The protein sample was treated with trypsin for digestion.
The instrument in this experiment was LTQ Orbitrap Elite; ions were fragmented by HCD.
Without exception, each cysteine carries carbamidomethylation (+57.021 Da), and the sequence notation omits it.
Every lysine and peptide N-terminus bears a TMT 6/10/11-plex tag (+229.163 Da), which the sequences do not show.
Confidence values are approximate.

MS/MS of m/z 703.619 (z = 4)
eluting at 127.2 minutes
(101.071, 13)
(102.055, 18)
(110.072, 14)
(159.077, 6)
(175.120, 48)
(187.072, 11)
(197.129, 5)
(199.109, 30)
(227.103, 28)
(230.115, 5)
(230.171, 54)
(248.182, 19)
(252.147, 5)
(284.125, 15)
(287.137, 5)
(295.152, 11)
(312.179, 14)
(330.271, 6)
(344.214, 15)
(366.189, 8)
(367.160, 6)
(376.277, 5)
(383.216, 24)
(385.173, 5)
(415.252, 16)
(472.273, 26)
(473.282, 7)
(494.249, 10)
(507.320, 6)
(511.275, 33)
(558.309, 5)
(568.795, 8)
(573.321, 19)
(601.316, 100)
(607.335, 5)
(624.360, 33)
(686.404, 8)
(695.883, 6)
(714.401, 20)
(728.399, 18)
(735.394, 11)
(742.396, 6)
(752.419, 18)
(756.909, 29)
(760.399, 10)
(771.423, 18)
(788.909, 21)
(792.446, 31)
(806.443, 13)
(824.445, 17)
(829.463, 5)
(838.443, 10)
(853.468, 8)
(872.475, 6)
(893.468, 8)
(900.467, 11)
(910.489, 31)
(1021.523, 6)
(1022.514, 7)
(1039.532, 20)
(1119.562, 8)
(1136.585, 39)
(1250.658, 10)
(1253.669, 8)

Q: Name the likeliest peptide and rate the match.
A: NAGEIGEM(ox)KDGVPEGTQLQAHR (prob. 99%)

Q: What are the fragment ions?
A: 175.120 -> y1; 312.179 -> y2; 383.216 -> y3; 511.275 -> y4; 624.360 -> y5; 752.419 -> y6; 853.468 -> y7; 910.489 -> y8; 1039.532 -> y9; 1136.585 -> y10; 568.795 -> y10++; 344.214 -> b1; 415.252 -> b2; 472.273 -> b3; 601.316 -> b4; 714.401 -> b5; 771.423 -> b6; 900.467 -> b7; 760.399 -> b10++; 788.909 -> b11++; 838.443 -> b12++; 295.152 -> y2-NH3; 366.189 -> y3-NH3; 494.249 -> y4-NH3; 607.335 -> y5-NH3; 735.394 -> y6-NH3; 893.468 -> y8-NH3; 1021.523 -> y9-H2O; 1022.514 -> y9-NH3; 1119.562 -> y10-NH3; 573.321 -> a4; 686.404 -> a5; 872.475 -> a7; 159.077 -> internal GT; 187.072 -> internal GE; 197.129 -> internal VP; 199.109 -> internal PE-CO; 227.103 -> internal PE; 230.115 -> internal TQ; 284.125 -> internal PEG; 287.137 -> internal GTQ; 385.173 -> internal PEGT; 101.071 -> immonium Q; 102.055 -> immonium E; 110.072 -> immonium H; 230.171 -> tag ion

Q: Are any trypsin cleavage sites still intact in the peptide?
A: 1, on the C-terminal side of K9.

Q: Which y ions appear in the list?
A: y1, y2, y3, y4, y5, y6, y7, y8, y9 and y10.